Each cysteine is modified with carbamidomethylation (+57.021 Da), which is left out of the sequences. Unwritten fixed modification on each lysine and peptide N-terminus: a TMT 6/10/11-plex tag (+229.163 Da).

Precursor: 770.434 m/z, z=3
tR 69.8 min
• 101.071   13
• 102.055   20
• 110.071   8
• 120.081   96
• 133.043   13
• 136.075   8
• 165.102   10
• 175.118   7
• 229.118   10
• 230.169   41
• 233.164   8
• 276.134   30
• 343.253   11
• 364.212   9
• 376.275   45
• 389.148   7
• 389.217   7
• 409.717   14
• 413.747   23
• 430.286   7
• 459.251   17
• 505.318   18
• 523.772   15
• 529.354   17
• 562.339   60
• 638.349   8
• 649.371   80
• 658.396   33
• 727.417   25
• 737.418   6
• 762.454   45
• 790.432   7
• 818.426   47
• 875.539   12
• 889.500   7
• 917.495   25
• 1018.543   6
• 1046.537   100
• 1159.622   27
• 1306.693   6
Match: ISVECVEIFQLLSGEK, high
Formula: C98[13C]8H175N21[15N]2O31S | Calculated mass: 2308.2754 Da | Matched intensity: 83% | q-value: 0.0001 | Protein: Nucleolar pre-ribosomal-associated protein 1 (URB1, O60287) | Organism: Homo sapiens | Observed mass: 2308.280 Da
Ion assignments: 101.071 [imm. Q]; 102.055 [imm. E]; 120.081 [imm. F]; 133.043 [imm. C(cam)]; 229.118 [int(VE)]; 230.169 [cleaved tag]; 276.134 [int(FQ)]; 343.253 [b1]; 376.275 [y1]; 389.148 [int(VEC)]; 389.217 [int(IFQ)]; 430.286 [b2]; 505.318 [y2]; 529.354 [b3]; 562.339 [y3]; 649.371 [y4]; 658.396 [b4]; 762.454 [y5]; 790.432 [a5]; 818.426 [b5]; 875.539 [y6]; 889.500 [a6]; 917.495 [b6]; 1018.543 [a7]; 1046.537 [b7]; 1159.622 [b8]; 1306.693 [b9]

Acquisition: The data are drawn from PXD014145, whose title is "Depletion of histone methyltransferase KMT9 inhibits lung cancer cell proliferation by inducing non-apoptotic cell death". Sample source (organism): Homo sapiens. Sample details: strain: A549; material: cells; time: 3 days after transfection; medium: DMEM with 10% fetal calf serum; mixed conditions: siControl and siKMT9alpha knock-down, 4 replicates each. The digestion used trypsin. MS/MS on Q Exactive, fragmentation by HCD.